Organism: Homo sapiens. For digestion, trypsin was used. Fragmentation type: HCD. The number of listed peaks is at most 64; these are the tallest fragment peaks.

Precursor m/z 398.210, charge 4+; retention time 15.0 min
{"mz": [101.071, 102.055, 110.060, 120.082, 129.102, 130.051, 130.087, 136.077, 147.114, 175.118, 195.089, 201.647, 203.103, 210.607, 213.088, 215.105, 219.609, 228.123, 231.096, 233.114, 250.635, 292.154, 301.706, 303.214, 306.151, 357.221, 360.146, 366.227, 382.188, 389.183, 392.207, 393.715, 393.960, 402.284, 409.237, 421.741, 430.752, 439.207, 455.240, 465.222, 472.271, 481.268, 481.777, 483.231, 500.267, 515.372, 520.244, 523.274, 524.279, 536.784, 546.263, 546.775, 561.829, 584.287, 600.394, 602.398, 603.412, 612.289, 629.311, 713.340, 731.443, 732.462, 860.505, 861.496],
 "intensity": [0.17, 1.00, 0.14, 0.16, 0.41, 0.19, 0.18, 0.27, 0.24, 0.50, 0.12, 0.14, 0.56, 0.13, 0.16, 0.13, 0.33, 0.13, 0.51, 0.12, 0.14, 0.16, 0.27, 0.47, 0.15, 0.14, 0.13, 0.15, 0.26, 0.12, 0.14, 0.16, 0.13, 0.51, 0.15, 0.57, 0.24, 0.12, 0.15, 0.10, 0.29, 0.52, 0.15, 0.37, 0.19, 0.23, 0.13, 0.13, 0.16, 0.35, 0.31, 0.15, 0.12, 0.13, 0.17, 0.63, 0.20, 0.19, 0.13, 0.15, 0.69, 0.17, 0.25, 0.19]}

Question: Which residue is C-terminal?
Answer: Arginine [R].

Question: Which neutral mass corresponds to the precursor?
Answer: The m/z less the proton mass (1.00728), all multiplied by 4, is 1588.811 Da.

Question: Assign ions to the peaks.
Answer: {"175.118": "y1", "303.214": "y2", "402.284": "y3", "201.647": "y3^2", "515.372": "y4", "602.398": "y5", "301.706": "y5^2", "731.443": "y6", "366.227": "y6^2", "860.505": "y7", "430.752": "y7^2", "481.268": "y8^2", "500.267": "b4", "250.635": "b4^2", "629.311": "b5", "357.221": "y6-H2O^2", "421.741": "y7-H2O^2", "472.271": "y8-H2O^2", "536.784": "y9-H2O^2", "382.188": "b3-NH3", "483.231": "b4-NH3", "612.289": "b5-NH3", "306.151": "b5-H2O^2", "713.340": "b6-NH3", "101.071": "a1", "393.715": "prec-H2O^4", "393.960": "prec-NH3^4", "360.146": "internal-ETE", "102.055": "Imm-E"}

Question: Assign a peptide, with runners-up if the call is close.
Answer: QRNTETEESLVKR (0.99)